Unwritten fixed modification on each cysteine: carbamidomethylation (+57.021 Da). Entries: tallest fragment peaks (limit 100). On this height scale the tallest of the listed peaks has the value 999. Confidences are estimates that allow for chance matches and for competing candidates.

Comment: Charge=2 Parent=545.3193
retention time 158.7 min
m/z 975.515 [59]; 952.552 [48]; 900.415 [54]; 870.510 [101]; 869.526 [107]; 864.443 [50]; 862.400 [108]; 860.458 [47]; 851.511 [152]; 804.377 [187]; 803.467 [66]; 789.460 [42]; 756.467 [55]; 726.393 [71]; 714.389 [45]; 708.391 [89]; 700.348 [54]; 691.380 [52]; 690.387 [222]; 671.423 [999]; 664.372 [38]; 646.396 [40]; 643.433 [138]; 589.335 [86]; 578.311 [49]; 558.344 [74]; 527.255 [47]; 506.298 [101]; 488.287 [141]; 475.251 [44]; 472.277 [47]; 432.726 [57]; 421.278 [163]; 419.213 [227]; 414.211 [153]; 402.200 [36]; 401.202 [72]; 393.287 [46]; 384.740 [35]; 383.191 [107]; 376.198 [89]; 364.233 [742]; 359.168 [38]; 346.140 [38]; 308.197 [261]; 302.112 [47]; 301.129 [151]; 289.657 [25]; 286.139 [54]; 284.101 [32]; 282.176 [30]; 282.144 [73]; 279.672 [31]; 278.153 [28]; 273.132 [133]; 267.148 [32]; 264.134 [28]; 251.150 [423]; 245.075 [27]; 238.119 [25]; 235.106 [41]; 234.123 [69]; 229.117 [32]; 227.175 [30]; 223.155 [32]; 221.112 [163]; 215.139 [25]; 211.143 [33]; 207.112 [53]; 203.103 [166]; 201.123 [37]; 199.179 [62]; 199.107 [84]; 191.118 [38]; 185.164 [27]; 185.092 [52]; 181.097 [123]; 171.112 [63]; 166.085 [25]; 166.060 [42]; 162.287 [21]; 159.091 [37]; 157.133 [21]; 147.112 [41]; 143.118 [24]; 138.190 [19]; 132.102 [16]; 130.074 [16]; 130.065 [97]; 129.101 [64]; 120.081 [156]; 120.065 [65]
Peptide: LHLPPLPTTT
Estimated probability: 99%
Mods: none; Precursor error: +1.0 ppm; Measured neutral mass: 1088.624 Da; Cleavage: one end was not made by the enzyme; Stretches of unproven order: L1-H2
Ion assignments:
120.065 → y1
171.112 → internal PT-CO
181.097 → internal PT-H2O
199.107 → internal PT
203.103 → y2-H2O
211.143 → internal LP
221.112 → y2
223.155 → a2
251.150 → b2
279.672 → b5^2
308.197 → internal LPP
364.233 → b3
384.740 → b7^2
401.202 → y4-H2O
419.213 → y4
421.278 → internal LPPL
506.298 → internal PPLPT
558.344 → b5
671.423 → b6
708.391 → y7-H2O
726.393 → y7
851.511 → b8-H2O
869.526 → b8
952.552 → b9-H2O

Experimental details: Sample from Schaalia odontolytica. Recorded for this sample: material: cell wall; medium: brain heart infusion (BHI) broth; time: 24 h growth; extract: mutanolysin-released cell wall proteins. Protease: trypsin. The mass spectrometer was Orbitrap Fusion.